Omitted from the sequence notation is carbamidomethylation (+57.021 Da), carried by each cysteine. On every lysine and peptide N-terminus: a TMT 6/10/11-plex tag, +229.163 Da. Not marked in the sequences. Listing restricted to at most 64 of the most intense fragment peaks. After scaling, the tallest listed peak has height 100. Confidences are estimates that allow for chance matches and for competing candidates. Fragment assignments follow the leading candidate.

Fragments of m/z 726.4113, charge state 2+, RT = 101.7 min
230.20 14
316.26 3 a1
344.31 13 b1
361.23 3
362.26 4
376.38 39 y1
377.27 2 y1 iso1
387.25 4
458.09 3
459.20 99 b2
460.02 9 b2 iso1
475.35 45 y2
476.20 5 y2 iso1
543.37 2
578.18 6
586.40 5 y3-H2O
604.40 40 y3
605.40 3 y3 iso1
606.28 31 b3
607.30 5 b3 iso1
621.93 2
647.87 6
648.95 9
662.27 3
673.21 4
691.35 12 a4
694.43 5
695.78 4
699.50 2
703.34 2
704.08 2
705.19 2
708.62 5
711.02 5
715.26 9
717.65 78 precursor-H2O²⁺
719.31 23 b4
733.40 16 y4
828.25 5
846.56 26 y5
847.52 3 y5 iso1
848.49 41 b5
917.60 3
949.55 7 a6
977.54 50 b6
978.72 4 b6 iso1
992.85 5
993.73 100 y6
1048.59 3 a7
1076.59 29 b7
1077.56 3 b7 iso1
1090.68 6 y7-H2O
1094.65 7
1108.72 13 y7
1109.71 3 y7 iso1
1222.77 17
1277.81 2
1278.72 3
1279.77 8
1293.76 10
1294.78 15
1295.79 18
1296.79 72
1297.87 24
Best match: NDFLEEVK (confidence 0.99)
Calculated monoisotopic mass: 1450.8073 Da | Precursor error: +0.5 ppm | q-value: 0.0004 | Organism: Paratrimastix pyriformis | Measured neutral mass: 1450.808 Da | Order not shown by the fragments: none

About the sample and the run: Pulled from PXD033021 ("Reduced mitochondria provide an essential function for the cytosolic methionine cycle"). Biological source: Paratrimastix pyriformis. Digestion protease: trypsin. Fragment spectra were generated by CID and measured on Orbitrap Fusion. Fragment masses are of low resolution, good to about 0.5 m/z.